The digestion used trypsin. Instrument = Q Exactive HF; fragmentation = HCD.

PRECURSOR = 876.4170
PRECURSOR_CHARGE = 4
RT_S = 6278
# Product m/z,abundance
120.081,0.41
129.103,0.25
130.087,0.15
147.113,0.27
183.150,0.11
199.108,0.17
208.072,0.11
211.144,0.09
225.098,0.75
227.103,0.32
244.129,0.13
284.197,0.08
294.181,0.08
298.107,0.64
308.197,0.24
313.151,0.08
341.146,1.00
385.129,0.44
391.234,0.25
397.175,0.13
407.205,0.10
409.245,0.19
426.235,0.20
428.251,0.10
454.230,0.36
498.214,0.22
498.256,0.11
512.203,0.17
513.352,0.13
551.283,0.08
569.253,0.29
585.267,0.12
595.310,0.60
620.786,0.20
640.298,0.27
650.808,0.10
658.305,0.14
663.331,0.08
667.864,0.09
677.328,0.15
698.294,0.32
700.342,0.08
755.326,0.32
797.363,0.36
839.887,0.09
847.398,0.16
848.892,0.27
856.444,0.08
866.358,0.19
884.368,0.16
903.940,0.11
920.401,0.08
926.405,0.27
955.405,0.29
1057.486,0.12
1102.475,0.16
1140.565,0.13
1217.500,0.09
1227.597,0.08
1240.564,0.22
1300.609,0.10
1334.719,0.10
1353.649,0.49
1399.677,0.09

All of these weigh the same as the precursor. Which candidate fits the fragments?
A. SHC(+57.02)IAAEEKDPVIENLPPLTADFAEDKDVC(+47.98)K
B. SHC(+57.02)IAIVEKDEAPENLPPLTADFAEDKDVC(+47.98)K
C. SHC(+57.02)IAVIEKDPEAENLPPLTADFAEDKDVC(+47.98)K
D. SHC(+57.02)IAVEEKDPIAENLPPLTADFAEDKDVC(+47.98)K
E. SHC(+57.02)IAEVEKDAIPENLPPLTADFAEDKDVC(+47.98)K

SHC(+57.02)IAEVEKDAIPENLPPLTADFAEDKDVC(+47.98)K, listed as E. Match counts for b and y ions: 17 for A, 19 for B, 17 for C, 21 for D and 25 for E.

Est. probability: 90%
Peak identities:
Imm-F	120.081
y1-H2O	129.103
y1-NH3	130.087
y1	147.113
int(IP-CO)	183.150
int(PE-CO)	199.108
int(IP)	211.144
b2	225.098
int(PE)	227.103
int(KD)	244.129
y2	298.107
int(LPP)	308.197
int(PEN)	341.146
b3	385.129
y3	397.175
int(PPLT)	409.245
int(KDAI)	428.251
int(IPEN)	454.230
b4	498.214
int(PLTAD)	498.256
y4	512.203
int(PENLP)	551.283
b5	569.253
b10 2+	585.267
int(PPLTAD)	595.310
b11 2+	620.786
y5	640.298
b12 2+	677.328
b6	698.294
y6	755.326
b7	797.363
y15-H2O 2+	839.887
b15 2+	847.398
y15 2+	848.892
y7-H2O	866.358
y7	884.368
b16 2+	903.940
b8	926.405
y8	955.405
y9	1102.475
y10	1217.500
b11	1240.564
b12	1353.649